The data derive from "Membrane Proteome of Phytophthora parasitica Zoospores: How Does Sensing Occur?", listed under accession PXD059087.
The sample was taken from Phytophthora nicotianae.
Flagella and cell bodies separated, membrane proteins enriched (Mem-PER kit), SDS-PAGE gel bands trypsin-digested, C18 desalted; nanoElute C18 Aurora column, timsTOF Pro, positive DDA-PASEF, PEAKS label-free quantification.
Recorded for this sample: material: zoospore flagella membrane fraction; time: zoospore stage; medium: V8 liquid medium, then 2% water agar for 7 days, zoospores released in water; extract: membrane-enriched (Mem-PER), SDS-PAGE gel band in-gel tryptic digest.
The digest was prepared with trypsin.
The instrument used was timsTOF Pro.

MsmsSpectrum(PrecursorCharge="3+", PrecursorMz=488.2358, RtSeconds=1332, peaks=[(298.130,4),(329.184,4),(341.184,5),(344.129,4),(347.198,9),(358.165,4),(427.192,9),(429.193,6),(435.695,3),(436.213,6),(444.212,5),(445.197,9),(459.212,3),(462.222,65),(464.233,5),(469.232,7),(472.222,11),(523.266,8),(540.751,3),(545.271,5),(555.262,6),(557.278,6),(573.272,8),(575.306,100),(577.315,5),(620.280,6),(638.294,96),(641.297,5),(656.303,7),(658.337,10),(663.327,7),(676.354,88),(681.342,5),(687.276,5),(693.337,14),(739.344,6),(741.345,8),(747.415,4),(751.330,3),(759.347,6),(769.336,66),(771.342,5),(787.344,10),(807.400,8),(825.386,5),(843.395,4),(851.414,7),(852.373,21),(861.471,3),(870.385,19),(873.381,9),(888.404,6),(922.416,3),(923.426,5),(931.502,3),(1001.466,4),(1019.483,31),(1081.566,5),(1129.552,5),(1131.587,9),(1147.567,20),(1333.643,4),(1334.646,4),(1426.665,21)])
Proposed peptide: EWKPDMTLDEAK
How sure: near certain
Other possibilities: none found
Calculated mass: 1461.6810 Da; Precursor error: +3.1 ppm; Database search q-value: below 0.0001; Precursor neutral mass: 1461.686 Da; Residues whose order the peaks leave open: E10-K12
Peak identities:
347.198,y3
462.222,y4
575.306,y5
676.354,y6
807.400,y7
922.416,y8
1019.483,y9
1147.567,y10
1333.643,y11
656.303,b5
787.344,b6
888.404,b7
1001.466,b8
329.184,y3-H2O
444.212,y4-H2O
445.197,y4-NH3
658.337,y6-H2O
1129.552,y10-H2O
427.192,b3-NH3
523.266,b4-H2O
638.294,b5-H2O
769.336,b6-H2O
870.385,b7-H2O
435.695,b7-H2O(2+)
341.184,int(KPD)
344.129,int(PDM)
358.165,int(LDE)
459.212,int(TLDE)
472.222,int(KPDM)
1334.646,y11 iso1